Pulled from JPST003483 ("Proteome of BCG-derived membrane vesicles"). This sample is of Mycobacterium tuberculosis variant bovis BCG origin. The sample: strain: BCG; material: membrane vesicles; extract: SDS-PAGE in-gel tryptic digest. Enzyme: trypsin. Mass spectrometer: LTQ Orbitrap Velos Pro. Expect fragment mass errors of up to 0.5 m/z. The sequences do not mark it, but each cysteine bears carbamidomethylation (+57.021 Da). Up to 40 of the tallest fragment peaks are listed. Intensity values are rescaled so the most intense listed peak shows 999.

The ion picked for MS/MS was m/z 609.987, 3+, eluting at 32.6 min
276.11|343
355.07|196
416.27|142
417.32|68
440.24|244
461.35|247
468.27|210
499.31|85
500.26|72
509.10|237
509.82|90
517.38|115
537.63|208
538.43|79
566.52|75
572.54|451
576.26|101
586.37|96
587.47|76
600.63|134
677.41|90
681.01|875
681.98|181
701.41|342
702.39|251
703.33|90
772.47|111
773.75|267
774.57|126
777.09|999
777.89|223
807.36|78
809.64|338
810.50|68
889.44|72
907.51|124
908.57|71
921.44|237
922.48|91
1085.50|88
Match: LPAWPDKVPFTQGDTR (confidence 90%)
Backbone bonds with an ion: 8 of 15 | Observed mass: 1826.939 Da | Residues the ladder does not order: P5-V8, P9-F10, Q12-D14, T15-R16
Peak labels: 777.09 b14++; 681.01 y12++; 572.54 y15+++; 276.11 y2+; 809.64 y14++; 773.75 y13++; 461.35 y8++; 440.24 a4+; 921.44 y8+; 468.27 b4+; 907.51 b8+; 576.26 y5+; 922.48 y8+ isotope; 677.41 y6+; 807.36 y7-NH3+; 889.44 b8-H2O+; 908.57 b8+ isotope